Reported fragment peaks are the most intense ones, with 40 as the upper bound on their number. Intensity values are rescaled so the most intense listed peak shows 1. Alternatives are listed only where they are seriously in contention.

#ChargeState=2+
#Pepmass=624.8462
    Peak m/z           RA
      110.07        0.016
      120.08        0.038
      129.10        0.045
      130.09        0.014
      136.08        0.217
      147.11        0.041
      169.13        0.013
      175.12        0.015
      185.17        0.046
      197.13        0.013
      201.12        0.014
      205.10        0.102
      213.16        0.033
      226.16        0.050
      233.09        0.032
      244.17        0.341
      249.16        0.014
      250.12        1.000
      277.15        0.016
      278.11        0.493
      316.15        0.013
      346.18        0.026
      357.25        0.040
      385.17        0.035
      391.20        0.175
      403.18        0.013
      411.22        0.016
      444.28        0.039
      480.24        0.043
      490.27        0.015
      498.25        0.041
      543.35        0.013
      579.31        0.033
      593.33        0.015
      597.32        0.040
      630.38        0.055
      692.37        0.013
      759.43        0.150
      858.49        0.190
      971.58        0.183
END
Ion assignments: 250.12 [a2] | 278.11 [b2] | 244.17 [y2] | 136.08 [Y immonium] | 858.49 [y8] | 971.58 [y9] | 391.20 [b3] | 759.43 [y7] | 630.38 [y6] | 226.16 [y2-H2O] | 185.17 [int. LV-CO] | 129.10 [y1-H2O] | 147.11 [y1] | 357.25 [y3] | 444.28 [y4] | 213.16 [int. LV] | 277.15 [int. YL] | 490.27 [b4] | 249.16 [int. YL-CO] | 201.12 [int. SI] | 130.09 [y1-NH3] | 316.15 [int. VES] | 543.35 [y5] | 403.18 [int. ESVS]
Best hit: [+57.0215]-GYLVESVSIPK (prob. 0.70); or other (prob. 0.30)

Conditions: The sample was prepared from Verticillium dahliae JR2. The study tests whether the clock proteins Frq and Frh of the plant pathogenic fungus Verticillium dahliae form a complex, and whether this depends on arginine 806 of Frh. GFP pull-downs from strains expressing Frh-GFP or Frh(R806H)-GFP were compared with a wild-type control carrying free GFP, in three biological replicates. Experimental condition: strain: JR2; material: mycelium; medium: simulated xylem medium; time: 2 days; extract: GFP pull-down eluate. Enzymatic digestion was performed using trypsin. Acquired on Q Exactive HF. Charge deconvolution was applied to those fragments whose charge was readable.